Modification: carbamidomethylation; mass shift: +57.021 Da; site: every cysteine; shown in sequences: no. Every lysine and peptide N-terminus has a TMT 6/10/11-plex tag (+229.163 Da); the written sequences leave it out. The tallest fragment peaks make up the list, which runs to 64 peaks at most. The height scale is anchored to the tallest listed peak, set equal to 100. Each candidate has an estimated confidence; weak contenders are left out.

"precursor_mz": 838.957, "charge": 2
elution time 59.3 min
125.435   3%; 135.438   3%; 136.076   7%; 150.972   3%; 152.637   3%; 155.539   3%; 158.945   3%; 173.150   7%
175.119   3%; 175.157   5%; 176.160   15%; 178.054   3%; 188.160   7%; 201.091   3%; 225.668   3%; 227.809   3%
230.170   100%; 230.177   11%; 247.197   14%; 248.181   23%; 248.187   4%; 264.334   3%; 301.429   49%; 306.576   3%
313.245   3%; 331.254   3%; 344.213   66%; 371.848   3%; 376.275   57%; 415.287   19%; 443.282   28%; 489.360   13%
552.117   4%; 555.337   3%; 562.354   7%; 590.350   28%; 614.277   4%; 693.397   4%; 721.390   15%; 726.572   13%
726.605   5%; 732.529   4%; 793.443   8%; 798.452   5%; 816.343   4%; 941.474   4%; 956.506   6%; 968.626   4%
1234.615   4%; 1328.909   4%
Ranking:
1. NVFMYGCSIK	0.90
Elemental formula: C70[13C]8H123N15[15N]2O19S2
Calculated mass: 1675.8832 Da
Share of listed intensity explained: 61%
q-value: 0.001
Protein match: Cytosolic carboxypeptidase 1 (Agtpbp1, Q641K1)
Taxon: Mus musculus
Annotated peaks:
* 136.076 = Y immonium
* 230.170 = tag ion
* 344.213 = b1
* 376.275 = y1
* 415.287 = a2
* 443.282 = b2
* 489.360 = y2
* 562.354 = a3
* 590.350 = b3
* 693.397 = a4
* 721.390 = b4
* 793.443 = y5
* 941.474 = b6
* 956.506 = y6
* 1234.615 = y8

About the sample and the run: The biological material was derived from Mus musculus. Sample conditions: run type: fraction series; material: hippocampus; time: 12 months of age; extract: RIPA-insoluble fraction (8 M urea, 2% SDS); tmt mix: wild type and N40K transgenic; fraction: 36. The peptides result from digestion with trypsin. Note that the data were acquired on Q Exactive HF with HCD fragmentation.